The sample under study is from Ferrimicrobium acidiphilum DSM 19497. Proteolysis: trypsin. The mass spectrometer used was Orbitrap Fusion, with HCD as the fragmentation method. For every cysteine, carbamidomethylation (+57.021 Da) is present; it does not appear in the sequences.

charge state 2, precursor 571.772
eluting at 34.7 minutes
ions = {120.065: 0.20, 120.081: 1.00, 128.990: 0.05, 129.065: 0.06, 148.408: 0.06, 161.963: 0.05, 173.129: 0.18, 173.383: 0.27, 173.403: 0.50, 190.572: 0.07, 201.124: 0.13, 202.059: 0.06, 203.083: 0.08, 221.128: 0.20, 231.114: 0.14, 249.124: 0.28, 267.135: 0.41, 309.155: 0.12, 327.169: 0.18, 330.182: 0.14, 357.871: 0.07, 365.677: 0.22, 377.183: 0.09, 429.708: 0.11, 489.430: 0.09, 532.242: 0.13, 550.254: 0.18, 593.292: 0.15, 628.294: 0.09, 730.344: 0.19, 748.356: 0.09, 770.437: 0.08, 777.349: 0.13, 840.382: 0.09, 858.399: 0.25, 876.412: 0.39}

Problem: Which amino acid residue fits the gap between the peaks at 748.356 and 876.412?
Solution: They sit 128.056 apart, and that matches glutamine (Q) (residue mass 128.059).

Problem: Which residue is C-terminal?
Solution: Threonine (T)

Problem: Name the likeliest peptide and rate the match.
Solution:
- FTVDSPTQFT (0.99)

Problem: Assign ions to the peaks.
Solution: {"y1": 120.065, "y2": 267.135, "y5": 593.292, "b2": 249.124, "b5": 550.254, "b7": 748.356, "b8": 876.412, "y3-H2O": 377.183, "y7-H2O": 777.349, "b2-H2O": 231.114, "b3-H2O": 330.182, "b5-H2O": 532.242, "b7-H2O": 730.344, "b8-H2O": 858.399, "a2": 221.128, "internal TV-CO": 173.129, "internal TV": 201.124, "internal PTQ-H2O": 309.155, "internal PTQ": 327.169, "immonium F": 120.081}

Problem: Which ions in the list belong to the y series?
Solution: y1, y2 and y5.

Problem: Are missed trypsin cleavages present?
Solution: Missed sites: 0.